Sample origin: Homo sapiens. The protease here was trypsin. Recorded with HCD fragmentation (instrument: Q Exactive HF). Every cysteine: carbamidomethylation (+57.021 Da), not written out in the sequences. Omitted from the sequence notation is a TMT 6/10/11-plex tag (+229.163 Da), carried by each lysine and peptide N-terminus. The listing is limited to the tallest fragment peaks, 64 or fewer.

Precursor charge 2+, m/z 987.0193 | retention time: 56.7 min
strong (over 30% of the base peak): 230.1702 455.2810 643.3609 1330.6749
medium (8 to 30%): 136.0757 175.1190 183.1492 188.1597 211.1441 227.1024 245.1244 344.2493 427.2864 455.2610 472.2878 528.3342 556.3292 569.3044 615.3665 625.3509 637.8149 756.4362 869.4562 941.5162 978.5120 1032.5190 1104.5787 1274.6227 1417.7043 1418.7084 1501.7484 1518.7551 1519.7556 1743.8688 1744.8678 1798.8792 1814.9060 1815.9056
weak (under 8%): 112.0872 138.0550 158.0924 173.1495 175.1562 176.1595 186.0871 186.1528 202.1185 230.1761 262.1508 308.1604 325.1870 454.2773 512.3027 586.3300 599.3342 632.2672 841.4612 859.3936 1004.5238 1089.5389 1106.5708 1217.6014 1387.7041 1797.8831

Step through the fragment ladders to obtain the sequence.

The precursor's neutral mass is 1972.024 Da, given m/z 987.0193 and charge 2+.

y series, reading in from the C-terminus, initial value water plus a proton (19.018):
y1 175.1190: +156.1012 = R
y2 262.1508: +87.0318 = S
y4 472.2878: +210.1370 = a gap consistent with L/I + P
y5 586.3300: +114.0422 = N
y7 756.4362: +170.1062 = a gap consistent with A + V, or G + L/I
y9 941.5162: +185.0800 = a gap consistent with A + N, or G + Q
y10 1104.5787: +163.0625 = Y
y12 1330.6749: +226.0962 = a gap consistent with E + P
y13 1417.7043: +87.0294 = S
y14 1518.7551: +101.0508 = T
From the last y ion to the intact peptide (MH+): 454.28 = a gap consistent with P + Q, after taking off the terminal +229.16

b-ion ladder, read starting at the N-terminus, from a single proton (1.007):
b2 455.2810: +454.2737 = a gap consistent with P + Q, after taking off the terminal +229.16
b3 556.3292: +101.0482 = T
b4 643.3609: +87.0317 = S
b6 869.4562: +226.0953 = a gap consistent with E + P
b7 1032.5190: +163.0628 = Y
b8 1089.5389: +57.0199 = G
b9 1217.6014: +128.0625 = Q
b10 1274.6227: +57.0213 = G
b11 1387.7041: +113.0814 = L/I
b12 1501.7484: +114.0443 = N

Sequence with mass gaps: (454.2737 Da)TS(226.0953 Da)YGQGLN(210.1370 Da)SR. I and L are not distinguished.

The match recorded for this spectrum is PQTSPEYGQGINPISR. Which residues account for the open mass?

Gap 454.2737 -> [TMT6plex]-PQ (454.274)
Gap 226.0953 -> PE (226.095)
Gap 210.1370 -> PI (210.137)
Whole peptide: calculated 1972.022 Da, measured 1972.024.

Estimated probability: 99%
Peak labels: imm(R-NH3) 112.0872, imm(Y) 136.0757, y1-NH3 158.0924, y1 175.1190, int. PI-CO 183.1492, int. GQ 186.0871, int. PI 211.1441, int. PE 227.1024, intact tag 230.1702, y2-NH3 245.1244, y2 262.1508, int. INP 325.1870, a2 427.2864, y4-H2O 454.2773, y4-NH3 455.2610, b2 455.2810, y4 472.2878, a3 528.3342, b3 556.3292, y5-NH3 569.3044, y5 586.3300, a4 615.3665, b4-H2O 625.3509, int. PEYGQG 632.2672, b4 643.3609, y7 756.4362, a6 841.4612, b6 869.4562, y9 941.5162, parent-NH3^2 978.5120, a7 1004.5238, b7 1032.5190, b8 1089.5389, y10 1104.5787, b9 1217.6014, b10 1274.6227, y12 1330.6749, b11 1387.7041, y13 1417.7043, y13 13C 1418.7084, b12 1501.7484, y14 1518.7551, y14 13C 1519.7556